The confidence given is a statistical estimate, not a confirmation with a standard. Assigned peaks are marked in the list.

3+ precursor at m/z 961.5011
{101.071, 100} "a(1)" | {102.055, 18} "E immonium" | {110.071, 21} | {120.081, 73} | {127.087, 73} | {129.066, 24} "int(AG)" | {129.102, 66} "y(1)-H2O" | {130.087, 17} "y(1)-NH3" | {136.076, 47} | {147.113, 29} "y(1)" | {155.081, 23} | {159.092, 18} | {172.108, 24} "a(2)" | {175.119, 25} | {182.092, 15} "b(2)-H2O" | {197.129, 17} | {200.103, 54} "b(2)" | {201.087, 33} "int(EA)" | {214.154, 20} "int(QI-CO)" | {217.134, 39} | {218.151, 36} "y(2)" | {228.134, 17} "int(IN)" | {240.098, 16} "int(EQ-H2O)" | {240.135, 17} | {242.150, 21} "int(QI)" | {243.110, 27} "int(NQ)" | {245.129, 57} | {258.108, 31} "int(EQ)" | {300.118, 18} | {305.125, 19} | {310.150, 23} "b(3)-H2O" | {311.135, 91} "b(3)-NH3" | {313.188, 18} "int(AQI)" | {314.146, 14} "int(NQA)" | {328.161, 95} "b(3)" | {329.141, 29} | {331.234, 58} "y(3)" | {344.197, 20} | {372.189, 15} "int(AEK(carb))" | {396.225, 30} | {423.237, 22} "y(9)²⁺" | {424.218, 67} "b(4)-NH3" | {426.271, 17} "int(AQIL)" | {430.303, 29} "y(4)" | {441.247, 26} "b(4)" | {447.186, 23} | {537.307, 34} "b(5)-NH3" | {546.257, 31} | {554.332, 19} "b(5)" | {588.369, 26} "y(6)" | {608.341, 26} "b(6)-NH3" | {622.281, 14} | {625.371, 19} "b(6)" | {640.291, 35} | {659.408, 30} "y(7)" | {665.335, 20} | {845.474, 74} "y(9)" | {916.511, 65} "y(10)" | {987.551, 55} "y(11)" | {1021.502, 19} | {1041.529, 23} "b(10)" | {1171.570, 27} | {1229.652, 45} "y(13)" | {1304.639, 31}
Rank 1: QAQILASEAEK(carb)AEQINQAAGEASAVLAK, 99%
PTMs: carbamylation on K11; Error: +1.2 ppm; Share of listed intensity explained: 66%; Measured neutral mass: 2881.481 Da; Order not shown by the fragments: Q1-A2, S7-E10, K11-I15, N16-Q17, G20-E21, S23-A24

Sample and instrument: In terms of species, the sample is from Homo sapiens. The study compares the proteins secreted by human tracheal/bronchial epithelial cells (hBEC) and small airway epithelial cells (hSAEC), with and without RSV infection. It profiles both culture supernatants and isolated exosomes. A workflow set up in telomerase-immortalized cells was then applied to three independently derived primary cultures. Proteins were digested with trypsin. Ion dissociation was performed by HCD.